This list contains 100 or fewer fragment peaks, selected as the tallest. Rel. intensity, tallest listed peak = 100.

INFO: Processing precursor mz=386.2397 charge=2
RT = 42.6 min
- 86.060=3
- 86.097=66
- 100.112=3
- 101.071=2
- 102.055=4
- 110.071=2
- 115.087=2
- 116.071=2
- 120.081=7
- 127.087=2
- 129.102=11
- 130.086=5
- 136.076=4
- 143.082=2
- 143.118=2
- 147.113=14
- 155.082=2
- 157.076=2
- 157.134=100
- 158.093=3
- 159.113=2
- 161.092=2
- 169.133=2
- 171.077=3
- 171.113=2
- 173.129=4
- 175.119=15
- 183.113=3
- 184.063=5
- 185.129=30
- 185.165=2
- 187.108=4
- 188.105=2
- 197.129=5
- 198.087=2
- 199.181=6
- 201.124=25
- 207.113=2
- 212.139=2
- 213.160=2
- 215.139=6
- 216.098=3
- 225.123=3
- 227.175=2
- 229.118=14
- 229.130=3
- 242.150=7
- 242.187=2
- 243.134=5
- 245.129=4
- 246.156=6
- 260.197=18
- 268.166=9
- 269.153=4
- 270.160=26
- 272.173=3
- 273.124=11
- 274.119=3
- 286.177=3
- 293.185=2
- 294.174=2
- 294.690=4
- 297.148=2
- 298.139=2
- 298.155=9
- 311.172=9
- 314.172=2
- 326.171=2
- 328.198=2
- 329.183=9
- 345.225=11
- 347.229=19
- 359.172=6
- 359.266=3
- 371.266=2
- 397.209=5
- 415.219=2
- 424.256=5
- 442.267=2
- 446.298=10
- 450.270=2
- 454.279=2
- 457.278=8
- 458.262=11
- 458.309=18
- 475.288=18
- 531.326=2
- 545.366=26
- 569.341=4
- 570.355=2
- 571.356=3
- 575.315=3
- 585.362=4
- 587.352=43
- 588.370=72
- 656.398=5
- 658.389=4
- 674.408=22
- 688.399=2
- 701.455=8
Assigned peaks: y1 at 175.119, y3 at 345.225, y4 at 458.309, y5 at 587.352, y6 at 658.389, b2 at 185.129, b3 at 314.172, y1-NH3 at 158.093, y3-NH3 at 328.198, y5-H2O at 569.341, a2 at 157.134, a3 at 286.177, Imm-L/I at 86.097, Imm-E at 102.055
Putative IDs:
* LAELIGR, tentative, 60%

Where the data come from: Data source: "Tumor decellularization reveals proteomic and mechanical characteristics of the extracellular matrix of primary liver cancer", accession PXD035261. The sample under study is from Homo sapiens. The study characterizes the extracellular matrix of primary liver cancers (hepatocellular carcinoma and cholangiocarcinoma) by decellularizing tumor and adjacent liver tissue and profiling the matrix proteome, alongside mechanical testing. Tumor and adjacent non-tumor matrix scaffolds from patients were analyzed by label-free proteomics, some with repeat injections. Digestion: trypsin. Which instrument and fragmentation? Orbitrap Fusion Lumos and HCD.